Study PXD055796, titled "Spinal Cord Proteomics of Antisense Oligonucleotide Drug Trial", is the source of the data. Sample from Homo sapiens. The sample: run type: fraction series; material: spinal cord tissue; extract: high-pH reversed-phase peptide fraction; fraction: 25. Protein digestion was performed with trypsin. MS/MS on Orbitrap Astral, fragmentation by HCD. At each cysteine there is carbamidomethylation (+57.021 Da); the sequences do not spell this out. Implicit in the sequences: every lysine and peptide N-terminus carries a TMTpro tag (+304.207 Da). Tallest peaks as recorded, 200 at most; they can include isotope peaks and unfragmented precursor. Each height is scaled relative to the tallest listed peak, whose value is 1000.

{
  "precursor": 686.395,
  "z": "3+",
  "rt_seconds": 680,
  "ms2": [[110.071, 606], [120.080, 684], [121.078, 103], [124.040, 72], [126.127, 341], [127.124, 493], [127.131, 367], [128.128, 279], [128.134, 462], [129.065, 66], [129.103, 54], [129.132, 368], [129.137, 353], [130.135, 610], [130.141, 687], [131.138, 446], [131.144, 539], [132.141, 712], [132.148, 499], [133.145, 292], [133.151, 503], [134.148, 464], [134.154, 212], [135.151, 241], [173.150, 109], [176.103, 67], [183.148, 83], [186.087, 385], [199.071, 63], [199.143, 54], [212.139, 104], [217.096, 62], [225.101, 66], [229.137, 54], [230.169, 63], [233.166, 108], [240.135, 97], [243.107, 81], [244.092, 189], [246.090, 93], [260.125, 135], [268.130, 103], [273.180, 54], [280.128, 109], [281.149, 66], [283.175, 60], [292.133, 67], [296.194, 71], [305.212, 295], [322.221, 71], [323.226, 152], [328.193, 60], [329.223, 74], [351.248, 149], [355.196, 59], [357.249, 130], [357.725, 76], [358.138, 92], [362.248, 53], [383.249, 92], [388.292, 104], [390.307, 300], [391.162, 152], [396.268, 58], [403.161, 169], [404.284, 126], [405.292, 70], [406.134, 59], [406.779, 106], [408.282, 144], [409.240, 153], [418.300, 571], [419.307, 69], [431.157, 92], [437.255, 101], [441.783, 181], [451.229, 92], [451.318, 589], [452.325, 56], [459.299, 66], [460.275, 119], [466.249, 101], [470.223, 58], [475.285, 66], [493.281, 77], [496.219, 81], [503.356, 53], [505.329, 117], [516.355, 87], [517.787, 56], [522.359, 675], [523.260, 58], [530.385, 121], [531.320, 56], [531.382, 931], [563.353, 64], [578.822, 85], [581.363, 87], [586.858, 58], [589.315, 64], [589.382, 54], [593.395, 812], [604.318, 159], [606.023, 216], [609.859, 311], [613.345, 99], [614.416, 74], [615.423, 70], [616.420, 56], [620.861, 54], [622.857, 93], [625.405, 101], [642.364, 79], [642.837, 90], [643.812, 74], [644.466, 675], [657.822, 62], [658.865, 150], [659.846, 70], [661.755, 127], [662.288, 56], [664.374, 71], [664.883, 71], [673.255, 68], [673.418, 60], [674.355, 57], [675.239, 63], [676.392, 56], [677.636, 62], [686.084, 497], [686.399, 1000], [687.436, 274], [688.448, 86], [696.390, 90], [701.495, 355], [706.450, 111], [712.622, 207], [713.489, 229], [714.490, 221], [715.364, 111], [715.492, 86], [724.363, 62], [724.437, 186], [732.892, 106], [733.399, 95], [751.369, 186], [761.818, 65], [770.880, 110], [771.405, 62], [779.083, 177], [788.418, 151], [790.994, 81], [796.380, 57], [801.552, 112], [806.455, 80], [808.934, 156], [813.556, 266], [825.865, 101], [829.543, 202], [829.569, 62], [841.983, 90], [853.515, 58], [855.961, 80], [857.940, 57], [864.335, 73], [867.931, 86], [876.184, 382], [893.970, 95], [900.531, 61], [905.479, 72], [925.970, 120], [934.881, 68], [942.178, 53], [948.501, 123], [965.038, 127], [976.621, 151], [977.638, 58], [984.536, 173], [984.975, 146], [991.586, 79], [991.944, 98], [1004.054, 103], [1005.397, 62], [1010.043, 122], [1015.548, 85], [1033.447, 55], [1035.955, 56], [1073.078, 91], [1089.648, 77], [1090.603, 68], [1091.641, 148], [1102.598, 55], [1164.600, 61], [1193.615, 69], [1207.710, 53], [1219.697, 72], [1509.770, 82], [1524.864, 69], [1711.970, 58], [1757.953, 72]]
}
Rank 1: IILGQFDQNMAAK [99%]
Chemical formula: C80[13C]14H155N19[15N]4O25S | Cleavages seen: 12 of 12 | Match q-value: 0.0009 | Measured neutral mass: 2056.163 Da | Residues whose order the peaks leave open: none
Fragment matches: y1 451.32, y2 522.36, y3 593.40, y4 724.44, b1 418.30, b2 531.38, b3 644.47, b4 701.50, b5 829.54, b6 976.62, b7 1091.64, b8 1219.70, y2-NH3 505.33, y11-NH3 1509.77, a1 390.31, a5 801.55, parent+++ 686.40, internal DQN 358.14, internal QFD 391.16, imm. F 120.08, whole tag 305.21, reporter ion 126.13, reporter ion 127.12, reporter ion 127.13, reporter ion 128.13, reporter ion 128.13, reporter ion 129.13, reporter ion 129.14, reporter ion 130.14, reporter ion 130.14, reporter ion 131.14, reporter ion 131.14, reporter ion 132.14, reporter ion 132.15, reporter ion 133.15, reporter ion 133.15, reporter ion 134.15, reporter ion 134.15, reporter ion 135.15, b1 M+1 419.31, y1 M+1 452.33